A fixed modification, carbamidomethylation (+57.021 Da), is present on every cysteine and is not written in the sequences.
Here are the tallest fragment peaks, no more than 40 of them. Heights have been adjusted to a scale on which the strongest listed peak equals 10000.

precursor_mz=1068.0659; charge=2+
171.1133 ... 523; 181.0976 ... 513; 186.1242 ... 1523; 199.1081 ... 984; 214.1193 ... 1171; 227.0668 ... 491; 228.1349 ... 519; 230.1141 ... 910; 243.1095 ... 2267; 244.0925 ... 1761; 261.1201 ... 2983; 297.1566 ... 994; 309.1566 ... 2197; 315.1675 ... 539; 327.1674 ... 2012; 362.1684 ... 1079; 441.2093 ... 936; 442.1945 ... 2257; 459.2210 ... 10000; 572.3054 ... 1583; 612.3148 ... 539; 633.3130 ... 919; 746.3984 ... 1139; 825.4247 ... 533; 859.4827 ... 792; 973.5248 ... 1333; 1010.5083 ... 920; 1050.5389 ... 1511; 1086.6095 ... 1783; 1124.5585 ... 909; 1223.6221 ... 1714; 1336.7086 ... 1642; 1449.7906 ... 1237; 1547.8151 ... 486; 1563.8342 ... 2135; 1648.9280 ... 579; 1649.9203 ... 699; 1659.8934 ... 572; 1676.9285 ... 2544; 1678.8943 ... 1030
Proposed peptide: NVTYLPHGQNVLLNLPTQN - 99%
Chemical formula: C95H151N27O29
Calculated mass: 2134.1171 Da
Matched intensity: 85%
Bonds covered: 12 of 18
Source protein: Prohibitin (692987, Q2F5J2)
Precursor neutral mass: 2134.117 Da
Stretches of unproven order: N1-V2, Y4-H7, G8-Q9, Q18-N19
Matched peaks: 171.1133 = internal-PT-CO | 181.0976 = internal-PT-H2O | 186.1242 = a2 | 199.1081 = internal-PT | 214.1193 = b2 | 228.1349 = internal-LN | 230.1141 = internal-TQ | 243.1095 = y2-H2O | 244.0925 = y2-NH3 | 261.1201 = y2 | 297.1566 = b3-H2O | 309.1566 = internal-PTQ-H2O | 315.1675 = b3 | 327.1674 = internal-PTQ | 362.1684 = y3 | 441.2093 = y4-H2O | 442.1945 = y4-NH3 | 459.2210 = y4 | 572.3054 = y5 | 612.3148 = b11 2+ | 633.3130 = internal-PHGQNV | 825.4247 = b7 | 1010.5083 = b9 | 1124.5585 = b10 | 1223.6221 = b11 | 1336.7086 = b12 | 1449.7906 = b13 | 1563.8342 = b14 | 1648.9280 = a15 | 1649.9203 = a15 iso1 | 1659.8934 = b15-NH3 | 1676.9285 = b15

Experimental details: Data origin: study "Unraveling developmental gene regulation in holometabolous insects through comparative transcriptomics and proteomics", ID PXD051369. Sample from Bombyx mori. Sample details: material: whole animal; time: pupa, day 3 post-pupation; stage: pupa. The digesting enzyme was trypsin. How were the spectra acquired? On Orbitrap Exploris 480, using HCD.